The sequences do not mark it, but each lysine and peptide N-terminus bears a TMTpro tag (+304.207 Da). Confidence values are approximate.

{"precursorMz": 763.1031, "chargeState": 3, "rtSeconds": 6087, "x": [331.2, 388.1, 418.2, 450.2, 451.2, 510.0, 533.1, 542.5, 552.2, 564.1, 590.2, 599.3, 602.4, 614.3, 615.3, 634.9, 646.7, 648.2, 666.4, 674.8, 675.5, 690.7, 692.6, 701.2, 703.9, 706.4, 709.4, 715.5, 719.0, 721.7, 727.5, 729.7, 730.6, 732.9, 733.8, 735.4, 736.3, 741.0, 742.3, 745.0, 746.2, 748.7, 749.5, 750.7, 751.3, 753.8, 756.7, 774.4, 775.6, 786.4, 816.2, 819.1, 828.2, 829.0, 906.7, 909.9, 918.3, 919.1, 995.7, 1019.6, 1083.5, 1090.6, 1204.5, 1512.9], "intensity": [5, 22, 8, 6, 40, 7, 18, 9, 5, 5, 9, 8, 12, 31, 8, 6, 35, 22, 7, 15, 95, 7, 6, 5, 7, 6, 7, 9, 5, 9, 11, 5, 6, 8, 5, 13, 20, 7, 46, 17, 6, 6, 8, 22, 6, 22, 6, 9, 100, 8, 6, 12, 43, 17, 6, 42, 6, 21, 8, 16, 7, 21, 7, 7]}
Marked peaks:
- y1+, 451.2
- y4+, 775.6
- y4++, 388.1
- y6+, 995.7
- y7++, 599.3
- y8++, 634.9
- b1+, 418.2
- b5+, 906.7
- b6+, 1019.6
- b7+, 1090.6
- b9++, 675.5
- b10+, 1512.9
- b13++, 919.1
- b9-H2O++, 666.4
- b13-H2O++, 909.9
- a4+, 715.5
- b8++ or b3+, 646.7
Peptide: IVEPYIAW[Oxidation]GYPNLK
How sure: fairly confident
Calculated mass: 2286.2909 Da
Mass error: -1.5 ppm
Cleavages seen: 8 of 13
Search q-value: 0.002
Residues whose order the peaks leave open: V2-Y5, P11-L13

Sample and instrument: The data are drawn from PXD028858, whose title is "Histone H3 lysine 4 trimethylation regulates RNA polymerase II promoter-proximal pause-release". The specimen is from Mus musculus. The study asks how acute loss of H3K4me3, induced by auxin-triggered degradation of the SET1/COMPASS subunit DPY30 in mouse embryonic stem cells, affects RNA polymerase II transcription. In this dataset the RNA polymerase II interactome is compared between DMSO-treated (0 h) and auxin-treated (8 h) DPY30-mAID cells, using RNA polymerase II and IgG immunoprecipitations quantified together by TMTpro multiplexing. The sample: strain: E14 embryonic stem cells, DPY30-mAID; material: cells; extract: immunoprecipitate; mixed conditions: vehicle (DMSO) 0 h and auxin 8 h; anti-RNA polymerase II and IgG control pull-downs. Digestion protease: trypsin. Fragment spectra were generated by CID and measured on Orbitrap Fusion Lumos. Fragments were measured at unit resolution, so match them within 0.5 m/z.